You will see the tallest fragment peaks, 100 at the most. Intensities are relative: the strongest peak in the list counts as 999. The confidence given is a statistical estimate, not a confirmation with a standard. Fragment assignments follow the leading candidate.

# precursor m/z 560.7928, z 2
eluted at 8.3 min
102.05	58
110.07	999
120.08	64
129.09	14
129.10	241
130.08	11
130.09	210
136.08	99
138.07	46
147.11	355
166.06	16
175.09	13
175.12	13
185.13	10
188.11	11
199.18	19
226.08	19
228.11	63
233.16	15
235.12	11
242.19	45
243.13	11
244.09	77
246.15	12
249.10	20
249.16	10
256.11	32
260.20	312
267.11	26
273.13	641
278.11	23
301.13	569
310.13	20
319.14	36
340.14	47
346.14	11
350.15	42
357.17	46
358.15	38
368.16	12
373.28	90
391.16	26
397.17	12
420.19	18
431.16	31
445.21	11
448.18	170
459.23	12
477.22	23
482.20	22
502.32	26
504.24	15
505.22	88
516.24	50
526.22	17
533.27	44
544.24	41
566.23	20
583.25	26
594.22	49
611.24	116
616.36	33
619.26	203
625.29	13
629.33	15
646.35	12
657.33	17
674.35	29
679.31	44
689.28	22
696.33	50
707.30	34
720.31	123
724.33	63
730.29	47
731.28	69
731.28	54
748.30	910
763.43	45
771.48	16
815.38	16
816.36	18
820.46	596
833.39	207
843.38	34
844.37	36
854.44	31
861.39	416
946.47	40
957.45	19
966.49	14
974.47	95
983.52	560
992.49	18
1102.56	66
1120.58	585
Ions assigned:
147.11  y1 +K
260.20  y2 +L
373.28  y3 +I
502.32  y4 +E
616.36  y5 +N
763.43  y6 +F
820.46  y7 +G
983.52  y8 +Y
301.13  b2 +HY
358.15  b3 +G
505.22  b4 +F
619.26  b5 +N
310.13  b5++
748.30  b6 +E
861.39  b7 +I
974.47  b8 +L
129.10  y1-H2O
130.09  y1-NH3
242.19  y2-H2O
966.49  y8-NH3
340.14  b3-H2O
730.29  b6-H2O
731.28  b6-NH3
843.38  b7-H2O
957.45  b8-NH3
273.13  a2
477.22  a4
720.31  a6
833.39  a7
946.47  a8
1120.58  precursor
226.08  NE-H2O internal
243.13  EI internal
244.09  NE internal
319.14  GFN internal
357.17  NEI internal
368.16  YGF internal
391.16  FNE internal
448.18  GFNE internal
482.20  YGFN internal
504.24  FNEI internal
102.05  Imm-E
110.07  Imm-H
120.08  Imm-F
136.08  Imm-Y
Candidate: HYGFNEILK (99%)
Calculated mass: 1119.5713 Da
Precursor mass error: -0.2 ppm
Bond coverage: 8 of 8
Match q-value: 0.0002
Neutral mass: 1119.571 Da

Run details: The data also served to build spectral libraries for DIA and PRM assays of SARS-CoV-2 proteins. Enzyme: trypsin. Spectrometer: Orbitrap Fusion Lumos.